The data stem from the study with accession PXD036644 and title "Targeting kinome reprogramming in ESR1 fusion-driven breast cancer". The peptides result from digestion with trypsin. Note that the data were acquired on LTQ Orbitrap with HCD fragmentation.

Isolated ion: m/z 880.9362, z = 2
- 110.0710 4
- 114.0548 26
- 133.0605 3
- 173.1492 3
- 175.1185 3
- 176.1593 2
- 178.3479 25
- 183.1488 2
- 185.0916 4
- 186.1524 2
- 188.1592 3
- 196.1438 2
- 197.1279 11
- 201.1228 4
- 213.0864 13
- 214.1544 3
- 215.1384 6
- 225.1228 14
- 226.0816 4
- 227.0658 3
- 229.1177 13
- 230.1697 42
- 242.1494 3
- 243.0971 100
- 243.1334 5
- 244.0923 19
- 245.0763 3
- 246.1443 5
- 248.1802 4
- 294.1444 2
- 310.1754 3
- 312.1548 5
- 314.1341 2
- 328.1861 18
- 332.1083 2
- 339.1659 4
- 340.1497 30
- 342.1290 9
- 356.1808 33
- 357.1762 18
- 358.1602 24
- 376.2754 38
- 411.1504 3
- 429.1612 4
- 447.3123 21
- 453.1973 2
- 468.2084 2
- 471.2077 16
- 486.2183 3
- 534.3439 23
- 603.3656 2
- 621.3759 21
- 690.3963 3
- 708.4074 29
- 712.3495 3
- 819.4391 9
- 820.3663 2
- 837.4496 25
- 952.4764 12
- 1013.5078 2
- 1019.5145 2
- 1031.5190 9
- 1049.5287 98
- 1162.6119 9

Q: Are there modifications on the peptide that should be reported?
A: Yes; acetylation on the N-terminus and a TMT 6/10/11-plex tag on K14.

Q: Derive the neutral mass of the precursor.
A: 1759.858 Da. Working: subtract the proton mass 1.00728 from the m/z, then multiply by 2.

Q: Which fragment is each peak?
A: 376.2754 y1 | 447.3123 y2 | 534.3439 y3 | 621.3759 y4 | 708.4074 y5 | 837.4496 y6 | 952.4764 y7 | 1049.5287 y8 | 1162.6119 y9 | 114.0548 b1 | 243.0971 b2 | 356.1808 b3 | 471.2077 b4 | 712.3495 b6 | 603.3656 y4-H2O | 690.3963 y5-H2O | 819.4391 y6-H2O | 1031.5190 y8-H2O | 453.1973 b4-H2O | 328.1861 a3 | 185.0916 int PD-CO | 201.1228 int LD-CO | 213.0864 int PD | 214.1544 int QL-CO | 215.1384 int EL-CO | 225.1228 int EL-H2O | 227.0658 int DE-H2O | 229.1177 int LD | 242.1494 int QL | 243.1334 int EL | 244.0923 int DQ | 245.0763 int DE | 332.1083 int DES | 340.1497 int ELD-H2O | 342.1290 int PDE | 357.1762 int LDQ | 358.1602 int ELD | 429.1612 int PDES | 486.2183 int ELDQ | 230.1697 tag ion

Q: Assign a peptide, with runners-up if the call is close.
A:
* (+42.01)-AELDQLPDESSSAK(+229.16): very high

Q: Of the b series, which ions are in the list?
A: b1, b2, b3, b4 and b6.